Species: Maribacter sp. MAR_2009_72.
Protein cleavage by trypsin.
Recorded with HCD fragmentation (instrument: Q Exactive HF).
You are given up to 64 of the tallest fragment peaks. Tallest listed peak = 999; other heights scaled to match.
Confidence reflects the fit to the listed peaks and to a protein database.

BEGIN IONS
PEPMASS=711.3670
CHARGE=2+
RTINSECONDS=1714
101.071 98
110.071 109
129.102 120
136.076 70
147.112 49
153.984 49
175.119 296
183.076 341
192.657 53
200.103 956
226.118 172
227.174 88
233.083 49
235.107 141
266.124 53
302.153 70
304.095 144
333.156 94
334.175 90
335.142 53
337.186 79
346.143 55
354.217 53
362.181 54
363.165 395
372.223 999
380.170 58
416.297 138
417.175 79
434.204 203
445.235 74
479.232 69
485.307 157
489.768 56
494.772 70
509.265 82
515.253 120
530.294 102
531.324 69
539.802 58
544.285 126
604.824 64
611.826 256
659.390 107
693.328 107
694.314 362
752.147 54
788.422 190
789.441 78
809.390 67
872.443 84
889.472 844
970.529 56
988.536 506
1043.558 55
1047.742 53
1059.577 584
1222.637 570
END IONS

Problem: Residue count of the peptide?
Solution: Residues: 12.

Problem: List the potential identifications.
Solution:
1. AQYAVTEQDLKR (prob. 90%)

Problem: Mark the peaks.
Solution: 101.071 -> Q immonium, 136.076 -> Y immonium, 175.119 -> y1, 183.076 -> b2-NH3, 200.103 -> b2, 235.107 -> int YA, 334.175 -> int YAV, 346.143 -> b3-NH3, 363.165 -> b3, 416.297 -> y3, 417.175 -> b4-NH3, 434.204 -> b4, 445.235 -> y7^2, 494.772 -> y8^2, 515.253 -> b5-H2O, 530.294 -> y9^2, 531.324 -> y4, 611.826 -> y10^2, 659.390 -> y5, 788.422 -> y6, 872.443 -> y7-NH3, 889.472 -> y7, 970.529 -> y8-H2O, 988.536 -> y8, 1059.577 -> y9, 1222.637 -> y10

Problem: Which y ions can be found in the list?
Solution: y1, y3, y4, y5, y6, y7, y8, y9 and y10.

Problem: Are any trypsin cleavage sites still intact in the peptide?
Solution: The sequence shows 1: after K11.

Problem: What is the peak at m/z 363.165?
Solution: mz=363.165; ion=b3; description=the first 3 residues (AQY), charge 1+